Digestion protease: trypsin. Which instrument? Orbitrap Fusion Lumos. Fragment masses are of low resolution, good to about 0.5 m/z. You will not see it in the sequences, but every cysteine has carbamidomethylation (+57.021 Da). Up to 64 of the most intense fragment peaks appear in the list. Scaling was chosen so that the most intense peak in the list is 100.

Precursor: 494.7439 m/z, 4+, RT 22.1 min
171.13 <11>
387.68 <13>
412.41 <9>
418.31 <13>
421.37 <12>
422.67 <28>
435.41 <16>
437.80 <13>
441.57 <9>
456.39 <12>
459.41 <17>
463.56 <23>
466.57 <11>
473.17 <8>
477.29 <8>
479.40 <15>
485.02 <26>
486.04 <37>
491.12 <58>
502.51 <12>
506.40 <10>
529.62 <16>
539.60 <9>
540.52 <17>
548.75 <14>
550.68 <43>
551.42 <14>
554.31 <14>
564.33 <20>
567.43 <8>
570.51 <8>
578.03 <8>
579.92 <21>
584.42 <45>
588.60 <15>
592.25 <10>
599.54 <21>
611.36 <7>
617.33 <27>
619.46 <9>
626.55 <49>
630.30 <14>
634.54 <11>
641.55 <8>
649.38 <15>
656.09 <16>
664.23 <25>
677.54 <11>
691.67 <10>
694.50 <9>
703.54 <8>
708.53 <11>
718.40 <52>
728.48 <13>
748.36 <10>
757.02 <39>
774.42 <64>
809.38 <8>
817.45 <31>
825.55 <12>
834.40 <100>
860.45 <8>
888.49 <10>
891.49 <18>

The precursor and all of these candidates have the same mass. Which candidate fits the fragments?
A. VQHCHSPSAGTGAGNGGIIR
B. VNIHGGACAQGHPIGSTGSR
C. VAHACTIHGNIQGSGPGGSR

B

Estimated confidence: 99%
Identified fragments: 456.39 is y9^2; 485.02 is y10^2; 486.04 is y15^3; 548.75 is y11^2; 550.68 is y17^3; 564.33 is y6; 584.42 is y12^2; 626.55 is y19^3; 649.38 is b7; 664.23 is y13^2; 677.54 is y7; 728.48 is y15^2; 757.02 is y16^2; 774.42 is y8; 809.38 is b8; 825.55 is y17^2